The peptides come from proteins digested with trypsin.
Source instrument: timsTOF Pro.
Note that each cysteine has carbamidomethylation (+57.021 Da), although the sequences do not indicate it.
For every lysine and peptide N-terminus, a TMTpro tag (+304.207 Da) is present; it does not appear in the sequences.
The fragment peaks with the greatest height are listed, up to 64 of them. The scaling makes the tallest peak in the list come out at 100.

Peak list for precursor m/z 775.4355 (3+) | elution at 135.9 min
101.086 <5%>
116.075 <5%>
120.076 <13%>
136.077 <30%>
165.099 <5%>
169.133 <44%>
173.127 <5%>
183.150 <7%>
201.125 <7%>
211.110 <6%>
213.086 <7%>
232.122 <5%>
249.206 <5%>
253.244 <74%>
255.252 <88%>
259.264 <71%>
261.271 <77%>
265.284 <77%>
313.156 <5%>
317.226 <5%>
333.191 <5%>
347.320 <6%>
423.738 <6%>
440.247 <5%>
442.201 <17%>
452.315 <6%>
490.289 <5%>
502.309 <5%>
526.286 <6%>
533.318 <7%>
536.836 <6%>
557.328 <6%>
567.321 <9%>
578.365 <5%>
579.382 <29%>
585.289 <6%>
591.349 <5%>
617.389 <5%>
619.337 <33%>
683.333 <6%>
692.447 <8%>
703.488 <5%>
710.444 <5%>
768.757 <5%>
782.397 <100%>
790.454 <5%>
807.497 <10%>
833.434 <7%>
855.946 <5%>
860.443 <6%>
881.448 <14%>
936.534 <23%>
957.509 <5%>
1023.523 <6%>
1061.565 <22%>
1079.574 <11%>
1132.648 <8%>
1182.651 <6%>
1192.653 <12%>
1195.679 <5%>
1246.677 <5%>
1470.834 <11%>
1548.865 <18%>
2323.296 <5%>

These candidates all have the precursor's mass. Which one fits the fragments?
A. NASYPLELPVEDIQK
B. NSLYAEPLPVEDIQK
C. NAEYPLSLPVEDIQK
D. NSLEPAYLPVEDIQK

Chosen: C (NAEYPLSLPVEDIQK).

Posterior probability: 0.99
Annotation:
y2	579.382
y4	807.497
y5	936.534
y7	1132.648
b2	490.289
b3	619.337
b4	782.397
b7	1079.574
b8	1192.653
y4-NH3	790.454
b7-H2O	1061.565
a3	591.349
immonium Y	136.077